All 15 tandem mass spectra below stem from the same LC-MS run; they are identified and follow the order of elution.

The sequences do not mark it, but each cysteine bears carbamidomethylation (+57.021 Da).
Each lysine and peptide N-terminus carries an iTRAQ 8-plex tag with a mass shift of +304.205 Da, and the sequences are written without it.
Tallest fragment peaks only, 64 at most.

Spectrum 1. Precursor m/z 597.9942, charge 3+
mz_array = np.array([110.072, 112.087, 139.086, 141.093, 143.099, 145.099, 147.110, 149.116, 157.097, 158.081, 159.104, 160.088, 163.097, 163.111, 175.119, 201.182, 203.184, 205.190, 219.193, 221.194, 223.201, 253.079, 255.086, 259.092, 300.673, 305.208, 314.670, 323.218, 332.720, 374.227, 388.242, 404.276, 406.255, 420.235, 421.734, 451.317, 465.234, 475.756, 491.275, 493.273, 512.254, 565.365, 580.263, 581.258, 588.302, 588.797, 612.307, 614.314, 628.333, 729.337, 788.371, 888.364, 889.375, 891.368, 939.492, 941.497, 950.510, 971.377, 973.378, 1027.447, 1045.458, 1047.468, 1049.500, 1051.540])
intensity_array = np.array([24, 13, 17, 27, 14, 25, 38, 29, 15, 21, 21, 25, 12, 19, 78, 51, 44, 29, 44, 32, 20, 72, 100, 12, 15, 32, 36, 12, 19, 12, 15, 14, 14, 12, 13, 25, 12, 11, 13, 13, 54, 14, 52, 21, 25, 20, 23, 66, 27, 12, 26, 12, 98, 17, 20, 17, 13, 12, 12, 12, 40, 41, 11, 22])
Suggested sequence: EGHITPESDAK, very likely
Molecular formula: C63[13C]14H126N20[15N]2O26
Mass error: -0.9 ppm
Labelled peaks:
  451.317 y1
  950.510 y6
  475.756 y6^2+
  491.275 b2
  628.333 b3
  314.670 b3^2+
  421.734 b5^2+
  406.255 a1
  110.072 imm(H)

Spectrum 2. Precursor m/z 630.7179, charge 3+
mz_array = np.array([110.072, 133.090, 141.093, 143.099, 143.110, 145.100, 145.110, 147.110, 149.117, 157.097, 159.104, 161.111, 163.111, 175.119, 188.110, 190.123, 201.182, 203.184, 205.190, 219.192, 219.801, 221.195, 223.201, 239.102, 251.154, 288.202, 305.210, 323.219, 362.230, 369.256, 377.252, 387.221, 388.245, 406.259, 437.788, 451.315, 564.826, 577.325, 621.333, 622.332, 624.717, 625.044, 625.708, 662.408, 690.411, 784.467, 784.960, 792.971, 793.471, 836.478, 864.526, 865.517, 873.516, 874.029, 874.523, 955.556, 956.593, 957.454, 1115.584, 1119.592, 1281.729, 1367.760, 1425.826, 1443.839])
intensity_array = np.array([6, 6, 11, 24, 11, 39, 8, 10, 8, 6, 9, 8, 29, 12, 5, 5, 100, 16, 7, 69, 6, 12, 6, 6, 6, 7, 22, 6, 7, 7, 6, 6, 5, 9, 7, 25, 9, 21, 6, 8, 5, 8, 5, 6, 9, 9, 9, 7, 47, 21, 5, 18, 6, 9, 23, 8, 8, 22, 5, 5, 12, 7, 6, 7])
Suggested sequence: TGNLTSEKK, very likely
Molecular formula: C61[13C]21H144N21[15N]3O25
Mass error: -1.7 ppm
Species: Penaeus vannamei
Labelled peaks:
  451.315 y1
  406.259 b1
  577.325 b3
  690.411 b4
  624.717 p-18^3+
  625.044 p-17^3+
  305.210 whole tag

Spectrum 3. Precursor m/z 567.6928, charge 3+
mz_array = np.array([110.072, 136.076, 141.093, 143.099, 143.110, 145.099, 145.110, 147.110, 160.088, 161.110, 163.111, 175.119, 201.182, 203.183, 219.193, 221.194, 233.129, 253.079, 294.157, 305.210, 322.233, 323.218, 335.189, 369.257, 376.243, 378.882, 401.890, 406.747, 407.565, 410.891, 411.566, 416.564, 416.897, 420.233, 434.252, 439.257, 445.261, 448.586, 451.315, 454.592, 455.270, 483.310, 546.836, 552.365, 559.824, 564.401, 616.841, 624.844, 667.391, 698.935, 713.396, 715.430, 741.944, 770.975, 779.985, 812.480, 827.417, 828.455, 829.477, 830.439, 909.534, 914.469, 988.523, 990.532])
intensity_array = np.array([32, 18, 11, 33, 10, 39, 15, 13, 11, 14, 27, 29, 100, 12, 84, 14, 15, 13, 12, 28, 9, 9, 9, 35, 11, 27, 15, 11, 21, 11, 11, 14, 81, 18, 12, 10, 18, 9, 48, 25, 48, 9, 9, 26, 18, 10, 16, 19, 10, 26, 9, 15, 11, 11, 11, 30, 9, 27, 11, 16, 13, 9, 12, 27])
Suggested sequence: KVEGDLK, very likely
Molecular formula: C55[13C]21H133N18[15N]3O21
Mass error: -2.0 ppm
Species: Penaeus vannamei
Labelled peaks:
  451.315 y1
  564.401 y2
  369.257 b1^2+
  483.310 b3^2+

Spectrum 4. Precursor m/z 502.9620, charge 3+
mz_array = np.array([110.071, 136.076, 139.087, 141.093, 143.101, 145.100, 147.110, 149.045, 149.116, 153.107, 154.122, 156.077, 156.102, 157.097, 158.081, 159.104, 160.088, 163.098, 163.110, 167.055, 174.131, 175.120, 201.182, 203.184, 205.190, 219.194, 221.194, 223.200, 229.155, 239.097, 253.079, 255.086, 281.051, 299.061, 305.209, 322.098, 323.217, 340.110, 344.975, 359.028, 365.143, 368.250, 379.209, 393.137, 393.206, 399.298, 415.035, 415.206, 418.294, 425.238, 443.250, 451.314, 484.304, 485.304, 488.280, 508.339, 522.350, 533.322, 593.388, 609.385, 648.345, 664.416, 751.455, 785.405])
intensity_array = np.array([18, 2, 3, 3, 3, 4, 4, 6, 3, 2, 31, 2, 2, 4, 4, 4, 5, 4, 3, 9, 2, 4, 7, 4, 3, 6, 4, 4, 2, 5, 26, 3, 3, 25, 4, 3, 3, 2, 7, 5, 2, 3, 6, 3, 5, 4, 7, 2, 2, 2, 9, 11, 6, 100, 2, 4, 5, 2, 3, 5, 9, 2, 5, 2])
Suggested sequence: IDDHLTGK, very likely
Molecular formula: C52[13C]14H111N17[15N]2O20
Mass error: -1.4 ppm
Species: Penaeus vannamei
Labelled peaks:
  451.314 y1
  508.339 y2
  609.385 y3
  418.294 b1
  533.322 b2
  648.345 b3
  785.405 b4
  393.206 b4^2+
  110.071 imm(H)
  305.209 whole tag

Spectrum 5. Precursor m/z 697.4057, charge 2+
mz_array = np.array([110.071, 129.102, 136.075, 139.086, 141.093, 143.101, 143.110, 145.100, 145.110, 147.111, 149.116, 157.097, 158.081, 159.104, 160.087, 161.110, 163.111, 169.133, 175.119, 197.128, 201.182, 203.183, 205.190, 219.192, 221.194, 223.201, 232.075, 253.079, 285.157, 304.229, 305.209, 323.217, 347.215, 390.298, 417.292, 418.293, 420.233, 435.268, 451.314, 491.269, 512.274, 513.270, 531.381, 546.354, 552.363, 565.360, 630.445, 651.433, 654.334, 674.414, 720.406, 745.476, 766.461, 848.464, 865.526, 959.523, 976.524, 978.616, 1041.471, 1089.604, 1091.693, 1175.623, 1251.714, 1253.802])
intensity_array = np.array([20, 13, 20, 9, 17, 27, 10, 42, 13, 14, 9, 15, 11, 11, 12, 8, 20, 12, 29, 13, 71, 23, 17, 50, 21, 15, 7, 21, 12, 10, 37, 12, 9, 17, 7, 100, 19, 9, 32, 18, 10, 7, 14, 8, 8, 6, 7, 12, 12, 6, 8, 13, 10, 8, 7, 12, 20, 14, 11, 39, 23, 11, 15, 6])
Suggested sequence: LQQGVEFIR, near certain
Molecular formula: C56[13C]7H104N17[15N]O17
Mass error: -4.6 ppm
Species: Penaeus vannamei
Labelled peaks:
  175.119 y1
  435.268 y3
  720.406 y6
  848.464 y7
  976.524 y8
  418.293 b1
  546.354 b2
  674.414 b3
  1089.604 b7-17
  390.298 a1
  285.157 internal QGV

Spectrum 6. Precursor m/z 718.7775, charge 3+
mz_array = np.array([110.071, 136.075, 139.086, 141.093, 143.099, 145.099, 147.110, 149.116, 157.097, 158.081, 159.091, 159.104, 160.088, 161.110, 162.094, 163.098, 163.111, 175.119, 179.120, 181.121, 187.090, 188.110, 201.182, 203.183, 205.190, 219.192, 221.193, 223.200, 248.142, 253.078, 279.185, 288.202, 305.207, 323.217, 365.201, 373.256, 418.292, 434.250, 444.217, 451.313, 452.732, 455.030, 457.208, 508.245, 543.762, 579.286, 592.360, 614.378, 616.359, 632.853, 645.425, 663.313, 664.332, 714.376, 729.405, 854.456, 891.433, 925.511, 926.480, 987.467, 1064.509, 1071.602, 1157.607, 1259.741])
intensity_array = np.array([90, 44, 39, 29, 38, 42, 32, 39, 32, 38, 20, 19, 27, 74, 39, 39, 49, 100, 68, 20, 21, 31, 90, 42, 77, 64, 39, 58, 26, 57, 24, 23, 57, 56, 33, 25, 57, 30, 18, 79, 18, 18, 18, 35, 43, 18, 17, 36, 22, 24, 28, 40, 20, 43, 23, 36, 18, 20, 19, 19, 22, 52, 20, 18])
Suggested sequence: IINHILKPEDVVR, very likely
Molecular formula: C84[13C]14H168N26[15N]2O25
Mass error: -1.8 ppm
Species: Penaeus vannamei
Labelled peaks:
  175.119 y1
  373.256 y3
  714.376 y6
  1259.741 y8
  418.292 b1
  645.425 b3
  110.071 imm(H)

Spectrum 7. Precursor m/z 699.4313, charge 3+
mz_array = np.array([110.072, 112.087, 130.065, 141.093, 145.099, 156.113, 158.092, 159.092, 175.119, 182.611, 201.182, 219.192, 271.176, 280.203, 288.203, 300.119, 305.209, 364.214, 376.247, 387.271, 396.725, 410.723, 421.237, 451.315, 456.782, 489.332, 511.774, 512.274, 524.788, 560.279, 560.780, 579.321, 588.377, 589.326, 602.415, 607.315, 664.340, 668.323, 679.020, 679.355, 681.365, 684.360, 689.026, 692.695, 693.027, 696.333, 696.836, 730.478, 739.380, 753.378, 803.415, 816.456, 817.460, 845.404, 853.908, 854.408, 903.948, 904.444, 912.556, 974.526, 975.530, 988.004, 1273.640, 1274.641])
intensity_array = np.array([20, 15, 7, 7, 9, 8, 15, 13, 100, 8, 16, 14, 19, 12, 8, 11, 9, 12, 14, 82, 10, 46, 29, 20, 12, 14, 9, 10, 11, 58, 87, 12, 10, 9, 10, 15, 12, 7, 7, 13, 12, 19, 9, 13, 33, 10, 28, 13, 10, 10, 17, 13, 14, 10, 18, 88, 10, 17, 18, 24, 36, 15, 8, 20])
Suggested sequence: AILQLNNLPVQHK, very likely
Molecular formula: C81[13C]14H162N26[15N]2O24
Mass error: -0.3 ppm
Labelled peaks:
  451.315 y1
  588.377 y2
  912.556 y5
  456.782 y5^2+
  376.247 b1
  489.332 b2
  602.415 b3
  730.478 b4
  110.072 imm(H)

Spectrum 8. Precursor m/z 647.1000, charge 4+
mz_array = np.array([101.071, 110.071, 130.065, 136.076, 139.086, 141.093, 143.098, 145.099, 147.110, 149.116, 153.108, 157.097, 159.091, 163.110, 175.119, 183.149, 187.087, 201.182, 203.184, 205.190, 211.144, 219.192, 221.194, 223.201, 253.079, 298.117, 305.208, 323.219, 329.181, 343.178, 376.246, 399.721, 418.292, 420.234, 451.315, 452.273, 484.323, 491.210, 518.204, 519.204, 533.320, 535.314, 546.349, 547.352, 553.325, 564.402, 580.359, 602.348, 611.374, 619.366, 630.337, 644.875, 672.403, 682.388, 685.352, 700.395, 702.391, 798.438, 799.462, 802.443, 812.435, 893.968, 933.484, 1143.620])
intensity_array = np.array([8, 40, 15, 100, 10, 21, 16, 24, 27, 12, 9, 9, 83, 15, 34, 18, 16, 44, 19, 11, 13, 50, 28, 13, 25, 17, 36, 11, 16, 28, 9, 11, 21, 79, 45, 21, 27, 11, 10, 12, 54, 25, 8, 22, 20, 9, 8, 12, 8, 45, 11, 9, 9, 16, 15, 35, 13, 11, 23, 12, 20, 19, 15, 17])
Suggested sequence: FTFVYGYDENKEPIVR, near certain
Molecular formula: C107[13C]14H181N27[15N]2O33
Mass error: -3.0 ppm
Labelled peaks:
  175.119 y1
  484.323 y4
  580.359 y7^2+
  644.875 y8^2+
  702.391 y9^2+
  812.435 y11^2+
  893.968 y12^2+
  452.273 b1
  553.325 b2
  700.395 b3
  799.462 b4
  535.314 b2-18
  682.388 b3-18
  672.403 a3
  136.076 imm(Y)

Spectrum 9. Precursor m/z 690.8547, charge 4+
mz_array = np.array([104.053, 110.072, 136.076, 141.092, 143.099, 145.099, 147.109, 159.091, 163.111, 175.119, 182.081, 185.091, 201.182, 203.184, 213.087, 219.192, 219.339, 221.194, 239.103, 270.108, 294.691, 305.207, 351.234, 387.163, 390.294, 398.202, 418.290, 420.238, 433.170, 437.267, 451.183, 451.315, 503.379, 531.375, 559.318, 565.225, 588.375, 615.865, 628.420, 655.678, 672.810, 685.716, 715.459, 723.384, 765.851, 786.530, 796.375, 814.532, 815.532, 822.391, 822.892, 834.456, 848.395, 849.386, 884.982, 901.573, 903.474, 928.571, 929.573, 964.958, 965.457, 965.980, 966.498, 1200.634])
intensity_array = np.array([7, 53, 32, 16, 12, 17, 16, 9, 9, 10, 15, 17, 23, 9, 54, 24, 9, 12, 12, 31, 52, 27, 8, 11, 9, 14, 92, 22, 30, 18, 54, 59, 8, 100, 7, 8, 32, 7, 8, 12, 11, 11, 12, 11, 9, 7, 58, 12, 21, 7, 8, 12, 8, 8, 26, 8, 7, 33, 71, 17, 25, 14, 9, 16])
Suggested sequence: DGFGDPAQDHWIGLDMLHK, near certain
Molecular formula: C110[13C]14H186N32[15N]2O35S
Mass error: -2.0 ppm
Species: Penaeus vannamei
Labelled peaks:
  451.315 y1
  588.375 y2
  294.691 y2^2+
  351.234 y3^2+
  559.318 y7^2+
  615.865 y8^2+
  655.678 y14^3+
  420.238 b1
  796.375 b5
  672.810 b10^2+
  765.851 b11^2+
  822.391 b12^2+
  964.958 b15^2+
  270.108 internal GDP
  104.053 imm(M)
  110.072 imm(H)
  159.091 imm(W)
  822.892 b12^2+ isotope
  965.457 b15^2+ isotope

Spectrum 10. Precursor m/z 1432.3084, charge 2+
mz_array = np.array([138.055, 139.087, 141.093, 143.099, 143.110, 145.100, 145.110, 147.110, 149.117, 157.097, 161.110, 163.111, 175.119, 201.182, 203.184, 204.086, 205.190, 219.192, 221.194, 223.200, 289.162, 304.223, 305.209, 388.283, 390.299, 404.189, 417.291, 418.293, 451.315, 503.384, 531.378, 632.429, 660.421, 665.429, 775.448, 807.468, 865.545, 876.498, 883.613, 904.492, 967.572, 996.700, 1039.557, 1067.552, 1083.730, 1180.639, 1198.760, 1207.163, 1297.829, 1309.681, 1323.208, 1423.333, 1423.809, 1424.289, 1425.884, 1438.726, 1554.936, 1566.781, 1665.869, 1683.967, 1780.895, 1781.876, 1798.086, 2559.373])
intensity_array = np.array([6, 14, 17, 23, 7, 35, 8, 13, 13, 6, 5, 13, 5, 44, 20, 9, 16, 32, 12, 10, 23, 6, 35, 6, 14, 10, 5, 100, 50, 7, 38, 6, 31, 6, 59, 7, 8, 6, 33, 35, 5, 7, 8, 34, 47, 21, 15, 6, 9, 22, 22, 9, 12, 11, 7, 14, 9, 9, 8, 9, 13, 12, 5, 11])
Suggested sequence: LLEDEYLEEQVDSIKK, near certain
Molecular formula: C107[13C]21H211N28[15N]3O41
Mass error: +1.0 ppm
Labelled peaks:
  451.315 y1
  883.613 y2
  996.700 y3
  1083.730 y4
  1198.760 y5
  1297.829 y6
  1425.884 y7
  1554.936 y8
  1683.967 y9
  418.293 b1
  531.378 b2
  660.421 b3
  775.448 b4
  904.492 b5
  1067.552 b6
  1180.639 b7
  1309.681 b8
  1438.726 b9
  1566.781 b10
  1780.895 b12
  390.299 a1
  503.384 a2
  632.429 a3
  876.498 a5
  1039.557 a6

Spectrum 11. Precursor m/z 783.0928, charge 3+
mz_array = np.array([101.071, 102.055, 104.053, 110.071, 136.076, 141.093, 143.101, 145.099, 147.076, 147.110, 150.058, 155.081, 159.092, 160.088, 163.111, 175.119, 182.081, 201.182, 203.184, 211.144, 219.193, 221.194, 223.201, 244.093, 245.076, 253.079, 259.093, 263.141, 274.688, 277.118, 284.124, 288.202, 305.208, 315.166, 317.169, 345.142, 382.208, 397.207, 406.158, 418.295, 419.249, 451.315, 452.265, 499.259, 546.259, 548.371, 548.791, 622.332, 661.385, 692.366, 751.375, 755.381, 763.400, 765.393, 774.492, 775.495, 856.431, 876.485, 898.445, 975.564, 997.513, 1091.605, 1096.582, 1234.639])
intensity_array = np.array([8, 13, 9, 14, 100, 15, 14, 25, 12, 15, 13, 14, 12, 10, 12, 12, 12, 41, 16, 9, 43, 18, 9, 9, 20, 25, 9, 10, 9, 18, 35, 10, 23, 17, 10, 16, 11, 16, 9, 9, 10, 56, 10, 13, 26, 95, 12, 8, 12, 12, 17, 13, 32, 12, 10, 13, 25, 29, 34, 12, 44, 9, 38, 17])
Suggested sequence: TESEFVVFEEANLPK, near certain
Molecular formula: C93[13C]14H167N23[15N]2O33
Mass error: -0.1 ppm
Species: Penaeus vannamei
Labelled peaks:
  451.315 y1
  548.371 y2
  274.688 y2^2+
  775.495 y4
  975.564 y6
  622.332 b3
  751.375 b4
  898.445 b5
  997.513 b6
  1096.582 b7
  1234.639 y8-17
  406.158 internal FEE
  102.055 imm(E)

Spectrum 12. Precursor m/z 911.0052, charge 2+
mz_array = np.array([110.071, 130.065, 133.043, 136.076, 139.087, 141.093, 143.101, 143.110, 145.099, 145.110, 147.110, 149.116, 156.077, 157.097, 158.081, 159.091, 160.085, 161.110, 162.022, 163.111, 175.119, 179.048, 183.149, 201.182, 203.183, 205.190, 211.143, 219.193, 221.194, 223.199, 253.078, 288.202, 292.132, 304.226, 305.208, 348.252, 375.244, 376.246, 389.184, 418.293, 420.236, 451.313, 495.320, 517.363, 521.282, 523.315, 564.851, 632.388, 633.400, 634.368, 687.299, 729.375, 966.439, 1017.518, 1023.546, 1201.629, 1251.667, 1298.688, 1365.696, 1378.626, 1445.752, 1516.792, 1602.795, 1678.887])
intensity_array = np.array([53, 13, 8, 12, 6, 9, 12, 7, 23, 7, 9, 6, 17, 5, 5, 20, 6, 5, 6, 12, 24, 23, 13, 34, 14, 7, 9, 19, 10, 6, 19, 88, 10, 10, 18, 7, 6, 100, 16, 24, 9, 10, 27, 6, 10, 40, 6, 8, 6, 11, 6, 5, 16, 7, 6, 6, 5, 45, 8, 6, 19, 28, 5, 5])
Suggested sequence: AFPALCNVQIDLR, near certain
Molecular formula: C74[13C]7H133N22[15N]O22S
Mass error: +2.0 ppm
Species: Penaeus vannamei
Labelled peaks:
  175.119 y1
  288.202 y2
  1017.518 y8
  1201.629 y10
  1298.688 y11
  1445.752 y12
  376.246 b1
  523.315 b2
  420.236 y7-18^2+
  1516.792 b11-17
  348.252 a1
  495.320 a2
  133.043 imm(C(cam))

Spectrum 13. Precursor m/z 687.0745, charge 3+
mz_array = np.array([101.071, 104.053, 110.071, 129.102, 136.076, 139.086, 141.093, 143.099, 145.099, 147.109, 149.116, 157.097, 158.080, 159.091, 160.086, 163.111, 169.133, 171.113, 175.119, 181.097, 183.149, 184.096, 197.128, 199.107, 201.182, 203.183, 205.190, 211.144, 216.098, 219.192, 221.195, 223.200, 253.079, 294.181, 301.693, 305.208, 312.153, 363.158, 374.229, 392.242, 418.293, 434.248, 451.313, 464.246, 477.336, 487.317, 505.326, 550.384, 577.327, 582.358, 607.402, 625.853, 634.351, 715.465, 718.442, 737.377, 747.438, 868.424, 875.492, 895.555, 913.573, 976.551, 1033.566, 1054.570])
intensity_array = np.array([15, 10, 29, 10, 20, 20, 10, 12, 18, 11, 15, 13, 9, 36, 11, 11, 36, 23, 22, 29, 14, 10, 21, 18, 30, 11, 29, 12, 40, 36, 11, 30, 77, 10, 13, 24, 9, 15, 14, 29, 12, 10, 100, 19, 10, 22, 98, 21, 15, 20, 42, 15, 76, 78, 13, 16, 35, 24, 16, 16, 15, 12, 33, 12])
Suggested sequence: SIPLPTLGTQLGLTSTR, near certain
Molecular formula: C84[13C]7H159N24[15N]O28
Mass error: +1.2 ppm
Species: Penaeus vannamei
Labelled peaks:
  175.119 y1
  464.246 y4
  577.327 y5
  634.351 y6
  747.438 y7
  875.492 y8
  976.551 y9
  1033.566 y10
  392.242 b1
  505.326 b2
  715.465 b4
  913.573 b6
  487.317 b2-18
  895.555 b6-18
  477.336 a2
  101.071 imm(Q)

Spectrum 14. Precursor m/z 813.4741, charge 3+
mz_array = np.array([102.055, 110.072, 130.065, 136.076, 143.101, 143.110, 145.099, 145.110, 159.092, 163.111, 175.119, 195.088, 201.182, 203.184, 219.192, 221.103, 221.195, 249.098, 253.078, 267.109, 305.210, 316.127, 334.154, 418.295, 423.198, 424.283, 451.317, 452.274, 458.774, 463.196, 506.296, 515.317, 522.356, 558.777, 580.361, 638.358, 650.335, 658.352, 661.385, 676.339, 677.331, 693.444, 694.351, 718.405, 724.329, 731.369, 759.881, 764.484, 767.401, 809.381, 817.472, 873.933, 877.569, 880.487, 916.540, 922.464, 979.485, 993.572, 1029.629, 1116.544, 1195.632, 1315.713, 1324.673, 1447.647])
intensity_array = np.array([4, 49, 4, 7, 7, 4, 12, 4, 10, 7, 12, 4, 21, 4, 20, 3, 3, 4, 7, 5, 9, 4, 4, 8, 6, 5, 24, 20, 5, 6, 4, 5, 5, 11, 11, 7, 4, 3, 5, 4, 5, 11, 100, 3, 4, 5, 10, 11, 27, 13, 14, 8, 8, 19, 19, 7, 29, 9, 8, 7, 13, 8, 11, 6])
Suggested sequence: LQDGVVIGDGGFVIALEK, near certain
Molecular formula: C97[13C]14H184N26[15N]2O32
Mass error: -1.5 ppm
Species: Penaeus vannamei
Labelled peaks:
  451.317 y1
  580.361 y2
  693.444 y3
  764.484 y4
  877.569 y5
  418.295 b1
  661.385 b3
  718.405 b4
  817.472 b5
  916.540 b6
  1029.629 b7
  1315.713 b11
  102.055 imm(E)

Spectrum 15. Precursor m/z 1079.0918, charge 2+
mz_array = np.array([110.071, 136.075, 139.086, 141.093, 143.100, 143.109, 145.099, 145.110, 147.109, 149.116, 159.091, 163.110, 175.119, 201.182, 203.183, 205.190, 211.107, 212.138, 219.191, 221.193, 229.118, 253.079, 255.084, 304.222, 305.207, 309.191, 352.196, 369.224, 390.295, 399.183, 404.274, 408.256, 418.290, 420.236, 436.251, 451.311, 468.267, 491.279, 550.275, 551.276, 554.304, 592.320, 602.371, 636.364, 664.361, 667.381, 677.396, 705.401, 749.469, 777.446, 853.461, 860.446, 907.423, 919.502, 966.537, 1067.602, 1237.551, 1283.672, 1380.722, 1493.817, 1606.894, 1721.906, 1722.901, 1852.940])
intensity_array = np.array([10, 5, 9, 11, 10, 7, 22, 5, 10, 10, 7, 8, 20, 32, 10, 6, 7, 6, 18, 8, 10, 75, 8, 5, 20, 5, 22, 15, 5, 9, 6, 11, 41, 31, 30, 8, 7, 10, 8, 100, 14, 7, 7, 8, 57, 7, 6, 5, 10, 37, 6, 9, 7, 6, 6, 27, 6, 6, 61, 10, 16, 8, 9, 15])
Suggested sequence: MDLLPTDTLWIGGAPPR, near certain
Molecular formula: C91[13C]7H157N24[15N]O27S
Mass error: +3.9 ppm
Species: Penaeus vannamei
Labelled peaks:
  175.119 y1
  369.224 y3
  554.304 y6
  667.381 y7
  853.461 y8
  966.537 y9
  1067.602 y10
  1283.672 y12
  1380.722 y13
  1493.817 y14
  1606.894 y15
  1721.906 y16
  436.251 b1
  551.276 b2
  664.361 b3
  777.446 b4
  352.196 y3-17
  408.256 a1
  636.364 a3
  229.118 internal DL
  159.091 imm(W)
  1722.901 y16 isotope

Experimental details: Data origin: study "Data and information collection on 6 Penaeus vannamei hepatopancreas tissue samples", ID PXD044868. Derived from Penaeus vannamei. Hepatopancreas protein extraction, iTRAQ labelling of pooled subgroups (3 per group), LC-MS/MS on a Q Exactive HF. Recorded for this sample: material: hepatopancreas; treatment: white spot syndrome virus infection; time: 12 h post infection. Digestion protease: trypsin. The data come from Q Exactive HF.